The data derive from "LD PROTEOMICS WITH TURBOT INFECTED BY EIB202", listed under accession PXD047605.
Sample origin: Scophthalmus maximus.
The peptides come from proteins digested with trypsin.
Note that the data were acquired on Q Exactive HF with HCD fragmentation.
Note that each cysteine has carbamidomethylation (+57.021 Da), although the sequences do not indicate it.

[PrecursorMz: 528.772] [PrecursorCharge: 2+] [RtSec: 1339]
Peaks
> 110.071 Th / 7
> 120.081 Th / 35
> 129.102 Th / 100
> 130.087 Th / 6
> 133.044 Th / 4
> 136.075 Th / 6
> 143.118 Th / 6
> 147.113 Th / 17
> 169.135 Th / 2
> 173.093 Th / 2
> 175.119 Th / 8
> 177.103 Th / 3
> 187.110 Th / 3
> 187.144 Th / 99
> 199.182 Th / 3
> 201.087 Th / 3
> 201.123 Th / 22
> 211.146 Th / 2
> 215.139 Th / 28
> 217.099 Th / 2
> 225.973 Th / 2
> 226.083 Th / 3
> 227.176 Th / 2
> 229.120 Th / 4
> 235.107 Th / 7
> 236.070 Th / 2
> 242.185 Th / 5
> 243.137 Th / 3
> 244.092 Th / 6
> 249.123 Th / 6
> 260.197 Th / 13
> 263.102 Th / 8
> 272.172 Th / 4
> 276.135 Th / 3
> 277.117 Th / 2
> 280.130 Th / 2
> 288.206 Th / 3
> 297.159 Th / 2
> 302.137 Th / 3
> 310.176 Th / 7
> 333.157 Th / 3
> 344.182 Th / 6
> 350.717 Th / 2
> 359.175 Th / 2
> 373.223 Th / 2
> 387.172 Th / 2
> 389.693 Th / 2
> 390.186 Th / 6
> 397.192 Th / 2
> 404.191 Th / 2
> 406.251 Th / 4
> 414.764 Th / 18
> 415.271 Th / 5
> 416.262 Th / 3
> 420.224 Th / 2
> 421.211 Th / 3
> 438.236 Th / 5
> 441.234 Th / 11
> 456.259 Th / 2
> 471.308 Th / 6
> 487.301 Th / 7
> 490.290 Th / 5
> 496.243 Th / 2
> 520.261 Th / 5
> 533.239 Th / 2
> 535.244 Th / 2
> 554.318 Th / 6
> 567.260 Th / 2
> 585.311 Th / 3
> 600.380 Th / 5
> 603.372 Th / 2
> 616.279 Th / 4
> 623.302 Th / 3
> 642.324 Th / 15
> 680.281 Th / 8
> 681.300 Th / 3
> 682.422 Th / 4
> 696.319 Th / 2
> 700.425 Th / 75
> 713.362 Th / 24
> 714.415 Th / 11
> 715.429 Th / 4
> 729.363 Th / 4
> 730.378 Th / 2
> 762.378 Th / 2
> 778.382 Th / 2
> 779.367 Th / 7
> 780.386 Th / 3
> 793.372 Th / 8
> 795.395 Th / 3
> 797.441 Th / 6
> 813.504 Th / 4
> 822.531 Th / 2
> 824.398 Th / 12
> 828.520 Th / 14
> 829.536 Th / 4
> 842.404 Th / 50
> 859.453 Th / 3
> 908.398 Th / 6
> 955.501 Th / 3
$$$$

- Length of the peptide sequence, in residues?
  9 amino acid residues.

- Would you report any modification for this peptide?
  No modifications to list.

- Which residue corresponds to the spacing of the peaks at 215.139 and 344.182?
  The step is 129.043; glutamate (E) has residue mass 129.043 and matches it.

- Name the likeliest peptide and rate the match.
  TLEAGFQYK
Confidence: 99%
Alternative assignments: none close

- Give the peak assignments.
  120.081 is immonium F, 129.102 is y1-H2O, 130.087 is y1-NH3, 136.075 is immonium Y, 147.113 is y1, 187.144 is a2, 215.139 is b2, 276.135 is AGF internal, 310.176 is y2, 333.157 is GFQ internal, 344.182 is b3, 404.191 is AGFQ internal, 420.224 is y3-H2O, 421.211 is y3-NH3, 438.236 is y3, 520.261 is precursor-NH3^2, 642.324 is y5, 713.362 is y6, 729.363 is b7-H2O, 824.398 is y7-H2O, 842.404 is y7
Looks chimeric with: DIKPITEIK, 2+, precursor 528.82. Ions: 229.120 is b2, 260.197 is y2, 490.290 is y4, 603.372 is y5, 700.425 is y6, 797.441 is b7, 828.520 is y7